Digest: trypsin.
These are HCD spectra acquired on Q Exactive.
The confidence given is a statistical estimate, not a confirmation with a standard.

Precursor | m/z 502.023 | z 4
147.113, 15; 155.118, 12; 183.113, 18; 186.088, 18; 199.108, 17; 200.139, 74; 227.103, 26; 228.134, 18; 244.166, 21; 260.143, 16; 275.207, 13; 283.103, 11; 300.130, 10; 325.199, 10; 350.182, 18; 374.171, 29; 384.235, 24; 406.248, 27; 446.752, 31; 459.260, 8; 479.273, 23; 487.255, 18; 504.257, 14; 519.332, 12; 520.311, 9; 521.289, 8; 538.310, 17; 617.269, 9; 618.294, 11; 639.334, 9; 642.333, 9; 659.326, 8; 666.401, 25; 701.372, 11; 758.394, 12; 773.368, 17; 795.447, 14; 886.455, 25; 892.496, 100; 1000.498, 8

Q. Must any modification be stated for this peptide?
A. Modifications to report: none.

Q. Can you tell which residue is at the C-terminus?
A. It is lysine (K).

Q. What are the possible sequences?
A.
1. NLRPGYGQNLPEFIMKK 0.99

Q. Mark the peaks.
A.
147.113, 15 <y1>; 155.118, 12 <?>; 183.113, 18 <?>; 186.088, 18 <internal GQ>; 199.108, 17 <internal PE-CO>; 200.139, 74 <a2>; 227.103, 26 <internal PE>; 228.134, 18 <b2>; 244.166, 21 <?>; 260.143, 16 <internal MK>; 275.207, 13 <y2>; 283.103, 11 <?>; 300.130, 10 <internal GQN>; 325.199, 10 <?>; 350.182, 18 <?>; 374.171, 29 <internal PEF>; 384.235, 24 <b3>; 406.248, 27 <y3>; 446.752, 31 <y7²⁺>; 459.260, 8 <?>; 479.273, 23 <?>; 487.255, 18 <internal LPEF>; 504.257, 14 <?>; 519.332, 12 <y4>; 520.311, 9 <?>; 521.289, 8 <b5-NH3>; 538.310, 17 <b5>; 617.269, 9 <internal PGYGQN>; 618.294, 11 <internal PEFIM>; 639.334, 9 <?>; 642.333, 9 <?>; 659.326, 8 <?>; 666.401, 25 <y5>; 701.372, 11 <b6>; 758.394, 12 <b7>; 773.368, 17 <?>; 795.447, 14 <y6>; 886.455, 25 <b8>; 892.496, 100 <y7>; 1000.498, 8 <b9>